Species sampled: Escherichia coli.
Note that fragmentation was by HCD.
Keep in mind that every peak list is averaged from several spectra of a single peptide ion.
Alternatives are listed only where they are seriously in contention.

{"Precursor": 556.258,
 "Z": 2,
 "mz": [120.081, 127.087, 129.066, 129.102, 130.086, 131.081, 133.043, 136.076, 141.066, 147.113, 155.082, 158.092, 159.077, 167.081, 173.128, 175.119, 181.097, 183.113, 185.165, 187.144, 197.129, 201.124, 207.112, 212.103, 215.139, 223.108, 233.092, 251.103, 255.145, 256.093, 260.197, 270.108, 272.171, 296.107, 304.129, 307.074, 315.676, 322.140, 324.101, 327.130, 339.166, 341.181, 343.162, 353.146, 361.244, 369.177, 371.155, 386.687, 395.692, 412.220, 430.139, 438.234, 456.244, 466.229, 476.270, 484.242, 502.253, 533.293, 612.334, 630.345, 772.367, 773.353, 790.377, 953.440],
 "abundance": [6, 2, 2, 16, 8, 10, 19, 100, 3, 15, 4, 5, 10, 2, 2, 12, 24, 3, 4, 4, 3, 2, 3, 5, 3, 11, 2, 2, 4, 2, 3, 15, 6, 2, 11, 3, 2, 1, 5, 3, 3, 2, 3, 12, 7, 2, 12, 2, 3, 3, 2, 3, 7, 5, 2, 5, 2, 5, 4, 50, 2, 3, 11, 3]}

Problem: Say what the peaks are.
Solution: y(1) = 147.113, y(2) = 260.197, y(3) = 361.244, y(4) = 476.270, y(5) = 533.293, y(6) = 630.345, y(6)^2 = 315.676, y(7) = 790.377, y(7)^2 = 395.692, y(8) = 953.440, b(2) = 159.077, b(3) = 322.140, y(1)-H2O = 129.102, y(1)-NH3 = 130.086, y(6)-H2O = 612.334, y(7)-H2O = 772.367, y(7)-NH3 = 773.353, y(7)-H2O^2 = 386.687, b(2)-H2O = 141.066, b(3)-H2O = 304.129, a(2) = 131.081, int(PG-CO) = 127.087, int(PG) = 155.082, int(TI-CO) = 187.144, int(TI-H2O) = 197.129, int(TI) = 215.139, int(SY-CO) = 223.108, int(SY-H2O) = 233.092, int(SY) = 251.103, int(PGD) = 270.108, int(YC(cam)-CO) = 296.107, int(YC(cam)) = 324.101, int(PGDT) = 371.155, int(C(cam)PGD) = 430.139, int(PGDTI) = 484.242, imm(C(cam)) = 133.043, imm(Y) = 136.076

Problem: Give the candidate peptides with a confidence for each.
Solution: ASYC(cam)PGDTIK
Match confidence: secure, 99%
Other candidates: none close

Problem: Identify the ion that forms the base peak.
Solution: mz=136.076; ion=imm(Y); description=the immonium ion of tyrosine